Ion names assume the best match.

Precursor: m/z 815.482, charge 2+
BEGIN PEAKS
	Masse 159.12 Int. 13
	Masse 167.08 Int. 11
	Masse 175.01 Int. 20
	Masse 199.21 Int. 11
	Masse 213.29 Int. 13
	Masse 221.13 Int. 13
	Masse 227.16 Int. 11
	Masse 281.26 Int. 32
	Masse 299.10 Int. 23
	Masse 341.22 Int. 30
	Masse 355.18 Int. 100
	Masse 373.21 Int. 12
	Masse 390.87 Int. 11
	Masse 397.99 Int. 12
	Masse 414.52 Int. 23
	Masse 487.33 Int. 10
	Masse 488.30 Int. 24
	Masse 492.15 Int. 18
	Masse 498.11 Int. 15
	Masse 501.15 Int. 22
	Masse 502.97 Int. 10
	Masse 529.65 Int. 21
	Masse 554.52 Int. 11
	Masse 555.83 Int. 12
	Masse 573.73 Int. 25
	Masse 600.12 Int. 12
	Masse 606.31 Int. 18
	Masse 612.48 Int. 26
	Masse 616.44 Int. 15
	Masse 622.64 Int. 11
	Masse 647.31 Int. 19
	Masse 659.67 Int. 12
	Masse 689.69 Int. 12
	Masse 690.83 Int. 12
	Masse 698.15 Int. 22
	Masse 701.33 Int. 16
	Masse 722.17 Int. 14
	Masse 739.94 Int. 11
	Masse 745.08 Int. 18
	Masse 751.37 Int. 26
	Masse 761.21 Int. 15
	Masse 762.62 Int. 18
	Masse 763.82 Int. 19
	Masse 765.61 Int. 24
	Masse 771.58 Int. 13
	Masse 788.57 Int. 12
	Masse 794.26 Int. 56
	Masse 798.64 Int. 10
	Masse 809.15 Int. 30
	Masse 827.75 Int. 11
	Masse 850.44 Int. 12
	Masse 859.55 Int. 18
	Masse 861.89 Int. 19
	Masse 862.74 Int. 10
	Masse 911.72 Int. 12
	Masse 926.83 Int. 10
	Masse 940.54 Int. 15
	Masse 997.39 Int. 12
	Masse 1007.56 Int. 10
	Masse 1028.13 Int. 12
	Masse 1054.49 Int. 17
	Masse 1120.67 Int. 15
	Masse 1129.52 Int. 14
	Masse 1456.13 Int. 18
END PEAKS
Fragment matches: 175.01 -> y1 +R, 373.21 -> y3 +VV, 487.33 -> y4 +N, 414.52 -> y8^2, 940.54 -> y9 +I, 355.18 -> y3-H2O
Likeliest peptide: ARHLLVIPAGDNVVR
Confidence: 0.90
Elemental formula: C72H124N24O19
Monoisotopic mass: 1628.9475 Da
Bond coverage: 5 of 14
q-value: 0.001
From protein: Acetylornithine aminotransferase (argD, A0A2N9AL58)
Protein positions: 348-362

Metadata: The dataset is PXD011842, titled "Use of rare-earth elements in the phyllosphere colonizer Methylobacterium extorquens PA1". Derived from Methylorubrum extorquens PA1. Recorded for this sample: strain: PA1; material: bacterial cells. The proteins were cleaved with trypsin. The instrument was Orbitrap Fusion, and the fragmentation method was HCD. Fragment masses are of low resolution, good to about 0.5 m/z.